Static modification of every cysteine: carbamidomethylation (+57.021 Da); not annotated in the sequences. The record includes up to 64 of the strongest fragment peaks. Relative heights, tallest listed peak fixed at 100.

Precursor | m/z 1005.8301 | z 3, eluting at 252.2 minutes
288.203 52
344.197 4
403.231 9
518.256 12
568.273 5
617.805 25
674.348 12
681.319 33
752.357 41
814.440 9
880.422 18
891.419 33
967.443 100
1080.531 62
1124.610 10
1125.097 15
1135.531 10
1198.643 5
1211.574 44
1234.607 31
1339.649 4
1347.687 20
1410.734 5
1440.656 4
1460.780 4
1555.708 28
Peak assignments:
  288.203 y2 +LR
  403.231 y3 +D
  518.256 y4 +D
  681.319 y5 +Y
  752.357 y6 +A
  880.422 y7 +Q
  967.443 y8 +S
  1080.531 y9 +I
  1211.574 y10 +M
  1339.649 y11 +Q
  1440.656 y12 +T
  1555.708 y13 +D
  891.419 b8
  1135.531 b10 +PF
  568.273 b10^2
  1234.607 b11 +V
  617.805 b11^2
  1347.687 b12 +L
  674.348 b12^2
  1460.780 b13 +I
  344.197 internal PFV
Peptide call: AFADKQETPFVLIDTQMISQAYDDLR
Est. probability: 0.99
Molecular formula: C134H207N33O44S; Theoretical neutral mass: 3014.4695 Da; Source protein: ornithine decarboxylase (speC, Q88PI6); Location: 19-44; Protein's organism: Pseudomonas putida; Neutral mass: 3014.468 Da; Order not shown by the fragments: A1-T8, P9-F10, L25-R26

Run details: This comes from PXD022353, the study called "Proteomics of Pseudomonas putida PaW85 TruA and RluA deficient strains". The material is from Pseudomonas putida KT2440. Sample details: strain: PaW85 (KT2440 isogenic); material: whole cells; genotype: wild type; medium: M9 glucose + casamino acids; time: mid-log phase. Peptides were generated by digestion with trypsin. Source instrument: LTQ Orbitrap XL.